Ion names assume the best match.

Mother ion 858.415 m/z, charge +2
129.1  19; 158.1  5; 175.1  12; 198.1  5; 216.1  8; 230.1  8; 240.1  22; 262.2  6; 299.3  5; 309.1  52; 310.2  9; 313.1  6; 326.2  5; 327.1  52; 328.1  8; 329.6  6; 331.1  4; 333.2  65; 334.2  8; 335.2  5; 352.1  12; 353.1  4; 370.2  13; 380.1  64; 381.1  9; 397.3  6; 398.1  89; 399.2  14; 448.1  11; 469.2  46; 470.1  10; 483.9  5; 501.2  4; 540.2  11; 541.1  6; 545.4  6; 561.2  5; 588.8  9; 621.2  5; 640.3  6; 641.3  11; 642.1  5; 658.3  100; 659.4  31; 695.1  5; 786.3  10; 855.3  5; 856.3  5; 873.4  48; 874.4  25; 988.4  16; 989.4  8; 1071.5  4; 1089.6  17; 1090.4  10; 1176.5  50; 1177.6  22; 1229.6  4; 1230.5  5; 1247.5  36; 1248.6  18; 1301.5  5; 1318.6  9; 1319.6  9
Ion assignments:
  175.1 y(1)
  262.2 y(2)
  333.2 y(3)
  448.1 y(4)
  561.2 y(5)
  658.3 y(6)
  786.3 y(7)
  873.4 y(8)
  988.4 y(9)
  1089.6 y(10)
  545.4 y(10)^2
  1176.5 y(11)
  588.8 y(11)^2
  1247.5 y(12)
  1318.6 y(13)
  240.1 b(2)
  327.1 b(3)
  398.1 b(4)
  469.2 b(5)
  540.2 b(6)
  158.1 y(1)-NH3
  640.3 y(6)-H2O
  641.3 y(6)-NH3
  855.3 y(8)-H2O
  1071.5 y(10)-H2O
  1229.6 y(12)-H2O
  1230.5 y(12)-NH3
  1301.5 y(13)-NH3
  309.1 b(3)-H2O
  380.1 b(4)-H2O
  370.2 a(4)
  399.2 b(4) 13C
  470.1 b(5) 13C
  642.1 y(6)-NH3 13C
  659.4 y(6) 13C
  874.4 y(8) 13C
  989.4 y(9) 13C
  1090.4 y(10) 13C
  1177.6 y(11) 13C
  1248.6 y(12) 13C
  1319.6 y(13) 13C
Call: [Ammonia-loss]-QQSAAASTDSKPIDASR (almost certain, 99%)
Modifications: ammonia loss on the N-terminus | Chemical formula: C69H114N22O29 | Bonds covered: 15 of 16 | Species: Mus musculus | Precursor neutral mass: 1714.815 Da | Residues whose order the peaks leave open: Q1-Q2

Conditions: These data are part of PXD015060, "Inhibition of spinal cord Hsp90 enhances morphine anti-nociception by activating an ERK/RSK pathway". The sample originates from Mus musculus. The study asks how inhibiting Hsp90 in the spinal cord changes mu-opioid receptor signaling and morphine pain relief in mice. For proteomics, spinal cord lysates from mice treated intrathecally with the Hsp90 inhibitor 17-AAG or with vehicle (3 mice each) were compared by label-free quantitative proteomics. Sample conditions: material: spinal cord lysate; extract: SDS-PAGE gel slice, in-gel trypsin digest. Instrument used: Orbitrap Fusion Lumos. Fragment tolerance: 0.5 m/z.